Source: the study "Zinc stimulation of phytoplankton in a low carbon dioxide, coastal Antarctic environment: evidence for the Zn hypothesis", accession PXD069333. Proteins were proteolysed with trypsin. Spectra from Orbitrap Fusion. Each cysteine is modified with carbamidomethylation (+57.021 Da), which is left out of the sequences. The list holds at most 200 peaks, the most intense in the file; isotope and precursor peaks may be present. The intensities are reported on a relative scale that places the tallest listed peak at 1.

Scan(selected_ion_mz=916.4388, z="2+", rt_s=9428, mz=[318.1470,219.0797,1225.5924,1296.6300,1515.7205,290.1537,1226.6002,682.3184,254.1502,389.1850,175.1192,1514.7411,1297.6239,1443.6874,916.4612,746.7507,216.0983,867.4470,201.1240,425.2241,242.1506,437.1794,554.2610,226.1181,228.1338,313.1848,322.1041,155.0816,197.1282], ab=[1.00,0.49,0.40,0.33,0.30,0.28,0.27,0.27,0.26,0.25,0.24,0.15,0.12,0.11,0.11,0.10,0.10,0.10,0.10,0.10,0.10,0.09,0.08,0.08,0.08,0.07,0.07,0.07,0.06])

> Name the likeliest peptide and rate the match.
M[Oxidation]AVAFAGNSTAIQEMFK (0.99)

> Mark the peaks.
425.2241 y3+
554.2610 y4+
682.3184 y5+
1225.5924 y11+
1296.6300 y12+
1443.6874 y13+
1514.7411 y14+
219.0797 b2+
318.1470 b3+
389.1850 b4+
155.0816 b2-CH4SO+
254.1502 b3-CH4SO+
290.1537 a3+
242.1506 internal IQ
313.1848 internal AIQ
1226.6002 y11+ 13C
1297.6239 y12+ 13C

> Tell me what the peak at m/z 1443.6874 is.
m/z 1443.6874 is due to y13+, that is, the last 13 residues (FAGNSTAIQEMFK), charge 1+.

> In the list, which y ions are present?
y3, y4, y5, y11, y12, y13 and y14.

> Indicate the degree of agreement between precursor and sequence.
The theoretical value, m/z 916.4395, yields a relative error of -0.8 ppm.